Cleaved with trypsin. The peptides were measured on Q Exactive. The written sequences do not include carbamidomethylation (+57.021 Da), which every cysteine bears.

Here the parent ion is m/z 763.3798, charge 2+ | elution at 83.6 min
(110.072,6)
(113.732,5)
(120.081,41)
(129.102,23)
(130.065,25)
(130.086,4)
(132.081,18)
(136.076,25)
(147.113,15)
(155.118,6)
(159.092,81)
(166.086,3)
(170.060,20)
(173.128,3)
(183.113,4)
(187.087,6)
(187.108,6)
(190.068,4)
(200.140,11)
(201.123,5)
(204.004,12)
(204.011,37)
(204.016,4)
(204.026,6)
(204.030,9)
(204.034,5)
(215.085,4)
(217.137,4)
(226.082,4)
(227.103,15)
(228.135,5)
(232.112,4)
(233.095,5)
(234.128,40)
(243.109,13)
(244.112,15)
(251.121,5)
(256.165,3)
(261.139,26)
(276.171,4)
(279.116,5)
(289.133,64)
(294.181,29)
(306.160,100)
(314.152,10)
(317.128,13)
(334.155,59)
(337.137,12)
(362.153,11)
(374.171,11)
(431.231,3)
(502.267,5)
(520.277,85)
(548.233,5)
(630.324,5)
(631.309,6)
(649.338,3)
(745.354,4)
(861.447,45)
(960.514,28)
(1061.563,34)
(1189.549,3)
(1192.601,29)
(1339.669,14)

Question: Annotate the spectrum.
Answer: 306.16 a2 | 520.28 y4 | 159.09 imm W | 334.16 b2 | 861.45 y7 | 120.08 imm F | 1061.56 y9 | 294.18 y2 | 1192.60 y10 | 960.51 y8 | 129.10 y1-H2O | 147.11 y1 | 227.10 internal-PE | 1339.67 y11 | 243.11 internal-NQ | 374.17 internal-PEF | 631.31 y5-NH3 | 251.12 internal-FM-CO | 201.12 internal-TV | 233.10 internal-MT | 548.23 b4-H2O | 279.12 internal-FM | 502.27 y4-H2O | 630.32 y5-H2O | 215.09 internal-MT-H2O | 130.09 y1-NH3 | 183.11 internal-TV-H2O | 276.17 y2-H2O | 745.35 y6-NH3 | 173.13 internal-TV-CO | 431.23 y7²⁺

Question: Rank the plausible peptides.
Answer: WFMTVVNQPEFK 99%

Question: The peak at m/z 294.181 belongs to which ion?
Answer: At m/z 294.181: y2, corresponding to the last 2 residues (FK), charge 1+.

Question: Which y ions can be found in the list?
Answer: y1, y2, y4, y7, y8, y9, y10 and y11.

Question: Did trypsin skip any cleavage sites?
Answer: Missed sites: 0.

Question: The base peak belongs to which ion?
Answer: m/z: 306.160 | Ion: a2 | Description: the first 2 residues (WF), charge 1+, minus CO